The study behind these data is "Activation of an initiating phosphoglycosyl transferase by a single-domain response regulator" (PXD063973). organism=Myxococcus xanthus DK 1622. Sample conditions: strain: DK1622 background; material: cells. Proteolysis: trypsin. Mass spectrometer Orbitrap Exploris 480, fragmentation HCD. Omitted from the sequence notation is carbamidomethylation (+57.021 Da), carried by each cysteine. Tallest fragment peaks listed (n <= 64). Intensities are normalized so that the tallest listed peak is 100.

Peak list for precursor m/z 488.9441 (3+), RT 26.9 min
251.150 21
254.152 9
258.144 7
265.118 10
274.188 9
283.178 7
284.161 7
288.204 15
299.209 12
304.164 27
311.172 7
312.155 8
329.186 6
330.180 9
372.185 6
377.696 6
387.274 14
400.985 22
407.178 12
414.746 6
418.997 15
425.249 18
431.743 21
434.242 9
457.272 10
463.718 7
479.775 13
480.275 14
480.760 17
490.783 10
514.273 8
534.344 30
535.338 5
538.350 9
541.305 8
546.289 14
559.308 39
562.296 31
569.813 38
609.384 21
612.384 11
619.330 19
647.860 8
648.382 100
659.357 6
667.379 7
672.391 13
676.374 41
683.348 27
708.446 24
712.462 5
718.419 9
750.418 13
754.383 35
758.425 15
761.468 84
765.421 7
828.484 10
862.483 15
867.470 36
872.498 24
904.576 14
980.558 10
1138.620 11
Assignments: 258.144 (int(VGT)); 304.164 (y2); 377.696 (y6++); 434.242 (y7++); 490.783 (y8++); 541.305 (y9++); 546.289 (y4); 569.813 (y10++); 647.860 (y12++); 676.374 (y13++); 683.348 (y5); 754.383 (y6); 867.470 (y7); 980.558 (y8); 1138.620 (y10)
Suggested sequence: LGGVGTILAHEIER
Reliability: 0.99
Theoretical neutral mass: 1463.8096 Da
Precursor mass error: +0.6 ppm
Matched intensity: 26%
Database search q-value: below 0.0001
Protein's organism: Myxococcus xanthus
Order taken from the database: G3-V4, E11-I12, E13-R14
Looks chimeric with: NTLNFVLR/2 at m/z 488.78, with 288.204 (y2); 387.274 (y3); 534.344 (y4); 648.382 (y5); 761.468 (y6)